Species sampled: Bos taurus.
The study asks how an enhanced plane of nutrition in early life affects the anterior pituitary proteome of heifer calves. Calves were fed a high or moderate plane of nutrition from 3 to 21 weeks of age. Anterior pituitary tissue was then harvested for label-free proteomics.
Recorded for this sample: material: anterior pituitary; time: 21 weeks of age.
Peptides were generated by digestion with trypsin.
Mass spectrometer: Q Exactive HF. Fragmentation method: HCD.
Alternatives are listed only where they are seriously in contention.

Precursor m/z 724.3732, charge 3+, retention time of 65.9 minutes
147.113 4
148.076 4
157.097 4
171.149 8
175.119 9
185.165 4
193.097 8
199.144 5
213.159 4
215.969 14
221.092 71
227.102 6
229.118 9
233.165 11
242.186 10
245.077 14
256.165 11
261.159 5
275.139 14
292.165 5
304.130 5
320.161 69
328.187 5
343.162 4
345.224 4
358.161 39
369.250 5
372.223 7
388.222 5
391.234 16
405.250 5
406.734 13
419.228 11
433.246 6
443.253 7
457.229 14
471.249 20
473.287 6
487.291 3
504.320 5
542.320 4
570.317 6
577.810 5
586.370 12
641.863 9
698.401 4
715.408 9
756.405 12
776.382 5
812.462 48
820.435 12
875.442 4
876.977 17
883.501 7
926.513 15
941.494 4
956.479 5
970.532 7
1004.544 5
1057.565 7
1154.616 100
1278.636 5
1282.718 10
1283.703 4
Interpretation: IFSFDGRDVLQHPTWPQK (high, 90%)
Modifications: none; Chemical formula: C101H147N27O27; Monoisotopic mass: 2170.0960 Da; Mass error: +0.8 ppm; Bond coverage: 5 of 17; Taxon: Bos taurus
Marked peaks:
147.113 4 y1
148.076 4 unknown
157.097 4 unknown
171.149 8 unknown
175.119 9 unknown
185.165 4 unknown
193.097 8 unknown
199.144 5 unknown
213.159 4 unknown
215.969 14 unknown
221.092 71 unknown
227.102 6 unknown
229.118 9 unknown
233.165 11 a2
242.186 10 unknown
245.077 14 unknown
256.165 11 unknown
261.159 5 b2
275.139 14 unknown
292.165 5 unknown
304.130 5 unknown
320.161 69 unknown
328.187 5 unknown
343.162 4 unknown
345.224 4 unknown
358.161 39 unknown
369.250 5 unknown
372.223 7 y3
388.222 5 unknown
391.234 16 unknown
405.250 5 unknown
406.734 13 unknown
419.228 11 unknown
433.246 6 unknown
443.253 7 unknown
457.229 14 unknown
471.249 20 unknown
473.287 6 unknown
487.291 3 unknown
504.320 5 unknown
542.320 4 unknown
570.317 6 unknown
577.810 5 unknown
586.370 12 unknown
641.863 9 unknown
698.401 4 unknown
715.408 9 unknown
756.405 12 y6
776.382 5 unknown
812.462 48 unknown
820.435 12 unknown
875.442 4 y7-H2O
876.977 17 unknown
883.501 7 unknown
926.513 15 unknown
941.494 4 unknown
956.479 5 unknown
970.532 7 unknown
1004.544 5 unknown
1057.565 7 unknown
1154.616 100 unknown
1278.636 5 b11
1282.718 10 unknown
1283.703 4 unknown